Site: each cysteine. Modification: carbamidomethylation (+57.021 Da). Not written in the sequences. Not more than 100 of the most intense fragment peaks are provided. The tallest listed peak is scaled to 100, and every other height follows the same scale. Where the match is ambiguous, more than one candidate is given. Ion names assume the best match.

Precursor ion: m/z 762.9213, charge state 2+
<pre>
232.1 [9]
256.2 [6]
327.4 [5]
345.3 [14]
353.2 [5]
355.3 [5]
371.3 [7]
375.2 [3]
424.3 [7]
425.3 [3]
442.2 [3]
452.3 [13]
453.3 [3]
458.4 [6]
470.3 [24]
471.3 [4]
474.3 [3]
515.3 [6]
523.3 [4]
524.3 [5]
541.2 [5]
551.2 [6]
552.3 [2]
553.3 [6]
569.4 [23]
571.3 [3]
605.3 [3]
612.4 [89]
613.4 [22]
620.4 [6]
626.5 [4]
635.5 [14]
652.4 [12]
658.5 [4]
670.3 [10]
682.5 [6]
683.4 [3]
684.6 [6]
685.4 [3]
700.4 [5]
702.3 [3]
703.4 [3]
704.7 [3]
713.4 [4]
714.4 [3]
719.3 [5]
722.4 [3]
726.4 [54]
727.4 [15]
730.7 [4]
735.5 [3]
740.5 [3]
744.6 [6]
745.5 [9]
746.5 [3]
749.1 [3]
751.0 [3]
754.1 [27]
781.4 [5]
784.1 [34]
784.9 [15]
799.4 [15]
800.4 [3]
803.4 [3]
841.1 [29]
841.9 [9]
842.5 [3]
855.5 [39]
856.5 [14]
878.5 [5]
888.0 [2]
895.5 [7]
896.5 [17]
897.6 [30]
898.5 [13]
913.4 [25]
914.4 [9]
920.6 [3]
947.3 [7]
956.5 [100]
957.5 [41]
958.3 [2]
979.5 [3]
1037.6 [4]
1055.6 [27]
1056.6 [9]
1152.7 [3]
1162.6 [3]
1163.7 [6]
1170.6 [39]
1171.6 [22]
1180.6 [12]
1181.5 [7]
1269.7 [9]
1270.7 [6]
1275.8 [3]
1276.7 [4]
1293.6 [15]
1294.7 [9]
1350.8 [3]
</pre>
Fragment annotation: y(2) (232.1), y(3) (345.3), y(4) (458.4), y(5) (515.3), y(6) (612.4), y(7) (726.4), y(8) (855.5), y(9) (956.5), y(10) (1055.6), y(11) (1170.6), y(12) (1269.7), y(12)++ (635.5), b(3) (256.2), b(5) (470.3), b(6) (569.4), b(7) (670.3), b(8) (799.4), b(9) (913.4), b(12) (1180.6), b(13) (1293.6), y(10)-H2O (1037.6), b(5)-H2O (452.3), b(6)-H2O (551.2), b(7)-H2O (652.4), b(8)-H2O (781.4), b(9)-H2O (895.5), b(9)-NH3 (896.5), b(12)-H2O (1162.6), b(12)-NH3 (1163.7), b(13)-NH3 (1276.7), a(5) (442.2), a(6) (541.2), p-H2O++ (754.1), b(5) iso1 (471.3), y(6) iso1 (613.4), y(7) iso1 (727.4), b(8) iso1 (800.4), y(8) iso1 (856.5), b(9) iso1 (914.4), y(9) iso1 (957.5), y(10) iso1 (1056.6), y(11) iso1 (1171.6), b(12) iso1 (1181.5), y(12) iso1 (1270.7), b(13) iso1 (1294.7)
Interpretation: VGVVDVTENPGLLGR
Certainty: very strong, 99%
Close rivals: none
Chemical formula: C66H113N19O22; Precursor error: -1.8 ppm; Intensity explained: 71%; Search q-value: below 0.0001; From protein: Thioredoxin domain-containing protein (A0A8W8I334); Precursor neutral mass: 1523.828 Da; Residues whose order the peaks leave open: V1-V3, G14-R15

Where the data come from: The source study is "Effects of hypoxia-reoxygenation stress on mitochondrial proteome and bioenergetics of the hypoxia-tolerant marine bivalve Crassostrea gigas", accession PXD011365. The analysed material came from Magallana gigas. Experimental condition: material: gill mitochondria; extract: phosphoprotein-enriched mitochondrial proteins. Proteins were digested with trypsin. Fragment tolerance: 0.5 m/z.